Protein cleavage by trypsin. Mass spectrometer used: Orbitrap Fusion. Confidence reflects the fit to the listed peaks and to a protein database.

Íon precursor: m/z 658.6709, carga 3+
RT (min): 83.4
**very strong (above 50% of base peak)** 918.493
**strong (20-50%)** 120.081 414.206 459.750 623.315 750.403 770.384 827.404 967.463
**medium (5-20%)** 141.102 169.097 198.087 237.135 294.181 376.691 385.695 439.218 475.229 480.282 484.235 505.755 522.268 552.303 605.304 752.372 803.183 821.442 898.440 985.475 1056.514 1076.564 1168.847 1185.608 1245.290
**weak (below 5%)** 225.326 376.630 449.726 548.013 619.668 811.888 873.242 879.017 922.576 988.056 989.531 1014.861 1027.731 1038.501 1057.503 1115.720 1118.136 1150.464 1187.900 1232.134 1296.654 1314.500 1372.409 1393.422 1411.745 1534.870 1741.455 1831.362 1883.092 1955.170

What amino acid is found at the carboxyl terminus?
Lysine, i.e. K.

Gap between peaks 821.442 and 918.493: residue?
The step is 97.051; proline (P) has residue mass 97.053 and matches it.

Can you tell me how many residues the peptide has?
Its length is 19 residues.

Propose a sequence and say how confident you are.
HVGIDTFGASAPAPTLYEK 0.99

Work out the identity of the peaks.
120.081 = F immonium, 141.102 = internal AP-CO, 169.097 = internal AP, 237.135 = b2, 376.691 = b7-H2O^2, 385.695 = b7^2, 414.206 = b8^2, 439.218 = y3, 449.726 = b9^2, 459.750 = y8^2, 480.282 = internal PAPTL, 484.235 = b10-H2O^2, 522.268 = b5, 552.303 = y4, 605.304 = b6-H2O, 623.315 = b6, 750.403 = y6, 752.372 = b7-H2O, 770.384 = b7, 821.442 = y7, 827.404 = b8, 898.440 = b9, 918.493 = y8, 967.463 = b10-H2O, 985.475 = b10, 989.531 = y9, 1038.501 = b11-H2O, 1056.514 = b11, 1076.564 = y10

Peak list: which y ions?
y3, y4, y6, y7, y8, y9 and y10.

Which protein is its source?
transketolase (CHLRE_02g080200v5, A8IAN1), residues 682 to 700.

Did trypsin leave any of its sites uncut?
It has none.

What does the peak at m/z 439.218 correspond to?
Peak at m/z 439.218, assigned y3: the last 3 residues (YEK), charge 1+.